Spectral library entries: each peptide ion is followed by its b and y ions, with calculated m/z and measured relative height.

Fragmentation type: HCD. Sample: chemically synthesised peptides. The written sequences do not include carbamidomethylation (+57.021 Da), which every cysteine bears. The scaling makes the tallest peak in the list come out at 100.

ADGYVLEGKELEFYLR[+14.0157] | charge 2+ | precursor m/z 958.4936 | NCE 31
    mz=1168.636 int=100 [y9]
    mz=1410.763 int=71 [y11]
    mz=1297.679 int=67 [y10]
    mz=865.462 int=46 [y14++]
    mz=983.520 int=33 [y7]
    mz=407.156 int=31 [b4]
    mz=755.419 int=26 [y12++]
    mz=854.477 int=25 [y6]
    mz=506.225 int=24 [b5]
    mz=705.885 int=21 [y11++]
    mz=1111.615 int=21 [y8]
    mz=244.093 int=11 [b3]
    mz=1509.831 int=11 [y12]
    mz=189.135 int=10 [y1]
    mz=741.393 int=10 [y5]
    mz=619.309 int=9 [b6]
    mz=612.350 int=8 [y4]

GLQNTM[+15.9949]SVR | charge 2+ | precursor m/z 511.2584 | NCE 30
    mz=723.345 int=100 [y6]
    mz=175.119 int=55 [y1]
    mz=851.404 int=52 [y7]
    mz=171.113 int=48 [b2]
    mz=609.302 int=45 [y5]
    mz=426.206 int=32 [y7++]
    mz=361.219 int=29 [y3]
    mz=299.171 int=23 [b3]
    mz=508.255 int=23 [y4]

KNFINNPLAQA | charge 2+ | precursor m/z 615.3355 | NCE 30
    mz=731.383 int=100 [b6]
    mz=218.114 int=45 [y2]
    mz=1012.557 int=44 [b9]
    mz=414.722 int=34 [b7++]
    mz=941.520 int=32 [b8]
    mz=366.195 int=31 [b6++]
    mz=289.151 int=20 [y3]
    mz=499.287 int=18 [y5]
    mz=503.298 int=10 [b4]
    mz=471.264 int=9 [b8++]
    mz=617.341 int=9 [b5]
    mz=390.214 int=5 [b3]
    mz=243.145 int=4 [b2]
    mz=506.782 int=4 [b9++]
    mz=828.436 int=3 [b7]
    mz=613.330 int=2 [y6]
    mz=402.235 int=1 [y4]

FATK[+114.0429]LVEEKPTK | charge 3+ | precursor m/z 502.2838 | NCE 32
    mz=731.393 int=100 [y6]
    mz=345.213 int=91 [y3]
    mz=643.869 int=73 [y10++]
    mz=830.462 int=68 [y7]
    mz=943.546 int=61 [y8]
    mz=219.113 int=44 [b2]
    mz=679.388 int=44 [y11++]
    mz=602.351 int=37 [y5]
    mz=593.346 int=31 [y9++]
    mz=473.308 int=30 [y4]
    mz=147.113 int=26 [y1]
    mz=675.382 int=25 [b5]
    mz=248.160 int=12 [y2]
    mz=472.277 int=9 [y8++]
    mz=415.735 int=7 [y7++]
    mz=562.298 int=7 [b4]
    mz=774.451 int=7 [b6]
    mz=301.679 int=6 [y5++]
    mz=1032.536 int=6 [b8]
    mz=320.160 int=4 [b3]